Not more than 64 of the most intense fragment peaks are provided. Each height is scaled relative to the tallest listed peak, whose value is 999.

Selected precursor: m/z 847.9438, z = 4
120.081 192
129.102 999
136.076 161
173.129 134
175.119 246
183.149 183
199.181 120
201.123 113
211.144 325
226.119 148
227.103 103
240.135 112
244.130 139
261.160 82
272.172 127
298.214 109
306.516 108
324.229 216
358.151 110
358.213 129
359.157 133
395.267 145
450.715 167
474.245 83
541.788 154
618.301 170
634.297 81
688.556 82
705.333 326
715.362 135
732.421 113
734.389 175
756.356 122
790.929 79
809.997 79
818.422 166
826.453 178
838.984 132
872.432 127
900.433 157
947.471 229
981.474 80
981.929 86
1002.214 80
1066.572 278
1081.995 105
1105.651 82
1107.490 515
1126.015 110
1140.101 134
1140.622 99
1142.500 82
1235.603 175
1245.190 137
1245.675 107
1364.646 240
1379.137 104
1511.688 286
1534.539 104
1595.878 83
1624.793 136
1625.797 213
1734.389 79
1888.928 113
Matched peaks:
F immonium: 120.081
Y immonium: 136.076
y1: 175.119
internal-PL-CO: 183.149
internal-PL: 211.144
b2-H2O: 226.119
b2-NH3: 227.103
b2: 244.130
internal-LF: 261.160
y2: 272.172
internal-LLA: 298.214
internal-PLL: 324.229
internal-YGH: 358.151
internal-PLF: 358.213
b3: 359.157
internal-PLLA: 395.267
b8++: 450.715
y10++: 618.301
y5: 634.297
y6: 705.333
b13++: 734.389
y12++: 756.356
b14++: 790.929
y7: 818.422
b15++: 826.453
a8: 872.432
b8: 900.433
y8: 947.471
y18++: 1066.572
y9: 1107.490
y19++: 1140.101
y10: 1235.603
y21++: 1245.190
y11: 1364.646
y12: 1511.688
y13: 1624.793
y13 13C: 1625.797
Call: DKDAIYGHPLFPLLALIFEKC[Carbamidomethyl]ELATC[Carbamidomethyl]TPR (0.98)
Calculated monoisotopic mass: 3387.7359 Da | Mass error: +3.0 ppm | Intensity explained: 64% | From protein: Homeobox protein Meis1 (MEIS1, O00470) | Location: 74-102 | Taxon: Homo sapiens

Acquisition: Sample organism: Homo sapiens. Conditions of this sample: clinical group: histologically normal; time: fetal; material: heart; extract: basic reversed-phase peptide fractionation; method: basic reversed-phase fractionation, LTQ Orbitrap Elite; fraction: 15. Enzymatic digestion was performed using trypsin. Fragment ions were generated by HCD.